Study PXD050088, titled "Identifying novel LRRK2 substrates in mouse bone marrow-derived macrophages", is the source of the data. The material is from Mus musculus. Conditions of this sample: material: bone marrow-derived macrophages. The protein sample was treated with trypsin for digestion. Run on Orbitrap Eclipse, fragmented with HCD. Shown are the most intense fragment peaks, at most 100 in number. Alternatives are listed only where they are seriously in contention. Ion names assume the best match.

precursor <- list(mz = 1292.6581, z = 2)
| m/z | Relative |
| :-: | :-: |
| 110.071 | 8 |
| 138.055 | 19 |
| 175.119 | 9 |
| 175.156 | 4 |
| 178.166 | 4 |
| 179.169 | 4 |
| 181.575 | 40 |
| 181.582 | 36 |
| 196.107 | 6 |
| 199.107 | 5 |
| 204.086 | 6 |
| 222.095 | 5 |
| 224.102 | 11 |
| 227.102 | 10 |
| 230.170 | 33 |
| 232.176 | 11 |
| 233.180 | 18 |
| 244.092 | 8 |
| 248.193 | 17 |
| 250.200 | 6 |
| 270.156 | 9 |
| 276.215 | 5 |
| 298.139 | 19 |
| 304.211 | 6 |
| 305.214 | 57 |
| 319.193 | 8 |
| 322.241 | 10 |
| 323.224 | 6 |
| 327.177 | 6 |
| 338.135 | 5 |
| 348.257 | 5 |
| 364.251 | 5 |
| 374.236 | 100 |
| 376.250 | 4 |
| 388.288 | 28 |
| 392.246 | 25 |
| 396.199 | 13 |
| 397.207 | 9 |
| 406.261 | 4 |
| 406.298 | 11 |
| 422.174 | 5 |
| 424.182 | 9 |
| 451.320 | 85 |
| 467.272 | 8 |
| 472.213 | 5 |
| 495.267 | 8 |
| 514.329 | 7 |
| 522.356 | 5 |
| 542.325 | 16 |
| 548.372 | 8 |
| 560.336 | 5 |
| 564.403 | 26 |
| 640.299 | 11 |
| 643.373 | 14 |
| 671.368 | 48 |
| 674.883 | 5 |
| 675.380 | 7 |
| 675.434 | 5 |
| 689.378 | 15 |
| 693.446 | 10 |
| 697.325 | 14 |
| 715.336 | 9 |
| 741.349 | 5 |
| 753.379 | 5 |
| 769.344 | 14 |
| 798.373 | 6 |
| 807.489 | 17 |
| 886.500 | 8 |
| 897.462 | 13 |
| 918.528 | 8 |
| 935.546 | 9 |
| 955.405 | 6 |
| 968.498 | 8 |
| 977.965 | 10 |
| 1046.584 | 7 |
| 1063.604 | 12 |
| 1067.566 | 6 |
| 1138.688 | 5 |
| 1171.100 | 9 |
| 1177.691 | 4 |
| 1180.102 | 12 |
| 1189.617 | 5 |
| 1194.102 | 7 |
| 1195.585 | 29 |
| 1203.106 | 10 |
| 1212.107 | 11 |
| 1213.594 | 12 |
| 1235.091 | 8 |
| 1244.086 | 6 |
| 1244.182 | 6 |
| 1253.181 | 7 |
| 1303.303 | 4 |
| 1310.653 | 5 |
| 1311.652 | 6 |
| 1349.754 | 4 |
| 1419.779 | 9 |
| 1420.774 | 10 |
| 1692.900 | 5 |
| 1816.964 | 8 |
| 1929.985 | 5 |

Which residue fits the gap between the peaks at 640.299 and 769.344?
They sit 129.045 apart, and that matches glutamate (E) (residue mass 129.043).

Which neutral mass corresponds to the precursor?
(m/z − 1.00728) × 2 = 2583.302 Da.

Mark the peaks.
298.139 = internal-PAE, 305.214 = whole tag, 397.207 = internal-PEAV, 451.320 = y1+, 472.213 = b1+, 542.325 = b3-H3PO4+, 564.403 = y2+, 640.299 = b3+, 671.368 = b4-H3PO4+, 675.434 = y3-H2O+, 693.446 = y3+, 741.349 = a4+, 769.344 = b4+, 807.489 = y4+, 897.462 = b6-H3PO4+, 918.528 = y5-NH3+, 935.546 = y5+, 968.498 = b7-H3PO4+, 1046.584 = y6-NH3+, 1063.604 = y6+, 1067.566 = b8-H3PO4+, 1310.653 = b10-H3PO4+, 1311.652 = b10-H3PO4+ M+1, 1419.779 = y9+, 1420.774 = y9+ M+1

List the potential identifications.
  (tmtpro)-S(ph)PAEPEAVNEIQQNELK(tmtpro): very strong

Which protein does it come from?
Phosphatidylinositide phosphatase SAC2 (Inpp5f, Q8CDA1), residues 1103 to 1119.

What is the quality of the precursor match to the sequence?
Theory gives m/z 1292.6612; the error is then -2.4 ppm.

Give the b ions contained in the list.
b1, b3 and b4.